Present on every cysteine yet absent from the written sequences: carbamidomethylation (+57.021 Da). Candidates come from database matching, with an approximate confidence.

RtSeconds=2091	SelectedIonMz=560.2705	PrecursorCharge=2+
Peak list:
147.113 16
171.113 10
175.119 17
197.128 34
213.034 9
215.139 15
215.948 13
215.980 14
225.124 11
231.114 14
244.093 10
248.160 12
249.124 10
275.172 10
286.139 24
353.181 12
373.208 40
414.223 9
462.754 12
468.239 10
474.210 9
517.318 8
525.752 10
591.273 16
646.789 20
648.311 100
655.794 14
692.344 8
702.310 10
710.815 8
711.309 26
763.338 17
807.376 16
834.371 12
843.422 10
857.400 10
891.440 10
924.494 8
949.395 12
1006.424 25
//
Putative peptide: EFNENIPEK
Confidence in the match: probable
Mods: none | Theoretical neutral mass: 1118.5244 Da | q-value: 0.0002 | Protein match: 17S U2 SnRNP complex component HTATSF1 (HTATSF1, A0A3Q1ML81) | Taxon: Bos taurus | Residues the ladder does not order: E1-F2, N3-I6, P7-E8
Fragment annotation: 147.11 = y1, 249.12 = a2, 373.21 = y3, 843.42 = y7
Another precursor seems to contribute: LGDADPNFDR (2+), giving 171.11 = b2, 175.12 = y1, 286.14 = b3, 648.31 = y5, 763.34 = y6, 834.37 = y7, 949.40 = y8, 1006.42 = y9

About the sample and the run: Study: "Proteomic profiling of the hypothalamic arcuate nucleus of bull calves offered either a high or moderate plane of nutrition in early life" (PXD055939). The material is from Bos taurus. The sample: material: hypothalamic arcuate nucleus. Digestion: trypsin. The spectra come from Q Exactive HF, and fragmentation was by HCD.